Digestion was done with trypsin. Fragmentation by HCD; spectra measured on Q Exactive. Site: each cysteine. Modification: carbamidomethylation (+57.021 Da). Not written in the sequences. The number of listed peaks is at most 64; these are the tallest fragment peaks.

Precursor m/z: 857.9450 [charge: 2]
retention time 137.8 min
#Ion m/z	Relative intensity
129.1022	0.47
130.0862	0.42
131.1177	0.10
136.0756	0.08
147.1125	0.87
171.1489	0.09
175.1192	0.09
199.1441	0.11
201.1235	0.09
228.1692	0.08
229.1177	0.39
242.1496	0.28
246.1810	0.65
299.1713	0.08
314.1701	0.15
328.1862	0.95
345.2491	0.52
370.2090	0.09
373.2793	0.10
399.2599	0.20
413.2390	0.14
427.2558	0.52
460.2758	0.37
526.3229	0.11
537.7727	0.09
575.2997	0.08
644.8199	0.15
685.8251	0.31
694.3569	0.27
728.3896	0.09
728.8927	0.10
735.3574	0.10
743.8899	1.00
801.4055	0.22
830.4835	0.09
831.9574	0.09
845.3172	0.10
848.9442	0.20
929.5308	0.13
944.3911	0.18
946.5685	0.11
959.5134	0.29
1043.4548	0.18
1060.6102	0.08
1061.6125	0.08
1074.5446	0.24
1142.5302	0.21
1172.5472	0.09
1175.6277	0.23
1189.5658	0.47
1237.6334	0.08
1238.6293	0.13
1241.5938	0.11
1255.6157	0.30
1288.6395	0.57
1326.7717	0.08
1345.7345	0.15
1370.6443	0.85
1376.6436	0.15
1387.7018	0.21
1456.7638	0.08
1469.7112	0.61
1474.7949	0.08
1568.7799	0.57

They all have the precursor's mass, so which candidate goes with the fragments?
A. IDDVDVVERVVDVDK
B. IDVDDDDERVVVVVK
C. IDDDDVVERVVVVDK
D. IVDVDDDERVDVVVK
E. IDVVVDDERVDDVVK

E
b and y ions with a match: 8 for A, 14 for B, 7 for C, 15 for D and 25 for E.

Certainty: near certain
Annotation: 129.1022 -> y1-H2O+; 130.0862 -> y1-NH3+; 147.1125 -> y1+; 171.1489 -> int VV-CO; 199.1441 -> int VV; 201.1235 -> a2+; 228.1692 -> y2-H2O+; 229.1177 -> b2+; 246.1810 -> y2+; 314.1701 -> int DVV; 328.1862 -> b3+; 345.2491 -> y3+; 399.2599 -> a4+; 413.2390 -> int DVVV; 427.2558 -> b4+; 460.2758 -> y4+; 526.3229 -> b5+; 537.7727 -> y9++; 575.2997 -> y5+; 644.8199 -> y11++; 685.8251 -> b12++; 694.3569 -> y12++; 735.3574 -> b13++; 743.8899 -> y13++; 801.4055 -> y14++; 848.9442 -> p-H2O++; 959.5134 -> y8+; 1074.5446 -> y9+; 1172.5472 -> y10-NH3+; 1189.5658 -> y10+; 1255.6157 -> b11+; 1288.6395 -> y11+; 1370.6443 -> b12+; 1387.7018 -> y12+; 1469.7112 -> b13+; 1568.7799 -> b14+
Probably mixed in: LQQGIDNSTANSILIK, 2+, precursor 857.98. Ions: 242.1496 -> b2+; 370.2090 -> b3+; 373.2793 -> y3+; 1175.6277 -> y11+; 1345.7345 -> y13+